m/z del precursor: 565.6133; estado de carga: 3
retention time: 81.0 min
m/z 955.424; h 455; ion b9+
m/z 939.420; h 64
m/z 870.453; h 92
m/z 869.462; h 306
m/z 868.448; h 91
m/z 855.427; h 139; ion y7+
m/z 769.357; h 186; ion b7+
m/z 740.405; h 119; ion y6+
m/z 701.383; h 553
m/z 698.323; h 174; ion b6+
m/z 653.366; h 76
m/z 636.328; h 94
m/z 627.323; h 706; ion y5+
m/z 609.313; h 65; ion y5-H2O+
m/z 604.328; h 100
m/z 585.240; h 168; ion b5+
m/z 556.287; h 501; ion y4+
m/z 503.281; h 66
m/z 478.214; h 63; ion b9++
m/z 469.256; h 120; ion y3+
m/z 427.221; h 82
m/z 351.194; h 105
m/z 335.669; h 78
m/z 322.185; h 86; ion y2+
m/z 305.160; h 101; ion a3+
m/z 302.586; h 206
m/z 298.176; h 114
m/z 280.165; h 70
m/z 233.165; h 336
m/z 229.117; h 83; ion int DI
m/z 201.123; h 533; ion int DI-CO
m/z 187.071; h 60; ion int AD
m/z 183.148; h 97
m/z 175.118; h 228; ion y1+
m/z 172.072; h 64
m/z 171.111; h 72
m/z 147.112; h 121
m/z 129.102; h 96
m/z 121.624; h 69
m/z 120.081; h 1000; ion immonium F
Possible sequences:
#1 FANHDIAADIASFFR, very high
PTMs: none; Formula: C78H111N21O22; Theoretical neutral mass: 1693.8213 Da; Protein match: Aminopeptidase (ASPBRDRAFT_45582, A0A1L9UCC8); Position in protein: 920-934; Organism: Aspergillus brasiliensis; Measured neutral mass: 1693.818 Da; Order not shown by the fragments: F1-D5

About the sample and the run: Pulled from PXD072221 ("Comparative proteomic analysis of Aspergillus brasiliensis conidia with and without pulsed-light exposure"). Sample organism: Aspergillus brasiliensis CBS 101740. Recorded for this sample: strain: CBS 101740; material: conidia; treatment: untreated control; dose: 0 J/cm2. enzyme=trypsin. The experiment used Q Exactive HF as its mass spectrometer.